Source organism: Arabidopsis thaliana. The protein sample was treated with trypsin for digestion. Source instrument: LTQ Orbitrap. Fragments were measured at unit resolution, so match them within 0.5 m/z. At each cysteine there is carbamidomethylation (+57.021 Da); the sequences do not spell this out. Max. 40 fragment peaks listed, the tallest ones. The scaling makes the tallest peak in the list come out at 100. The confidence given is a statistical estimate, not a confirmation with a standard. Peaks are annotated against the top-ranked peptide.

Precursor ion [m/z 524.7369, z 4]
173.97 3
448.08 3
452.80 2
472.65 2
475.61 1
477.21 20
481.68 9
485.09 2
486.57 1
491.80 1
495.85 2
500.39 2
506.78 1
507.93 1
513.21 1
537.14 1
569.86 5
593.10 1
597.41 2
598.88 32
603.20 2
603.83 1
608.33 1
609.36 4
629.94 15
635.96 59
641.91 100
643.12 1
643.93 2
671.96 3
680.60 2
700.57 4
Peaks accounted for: 452.80 [y12^3] | 569.86 [y15^3] | 641.91 [y17^3] | 173.97 [b1] | 477.21 [b4] | 643.93 [b5] | 598.88 [y16^3 or b15^3]
Best hit: [+42.0106]-MESSS[+79.9663]PHHSHIVEVNVGK
Estimated confidence: 75%
Alternative assignments: [+42.0106]-MESSSPHHS[+79.9663]HIVEVNVGK (5%); [+42.0106]-MES[+79.9663]SSPHHSHIVEVNVGK (5%)
Source protein: Metal tolerance protein 1 (MTP1, Q9ZT63) | Taxon: Arabidopsis thaliana | Neutral mass: 2094.918 Da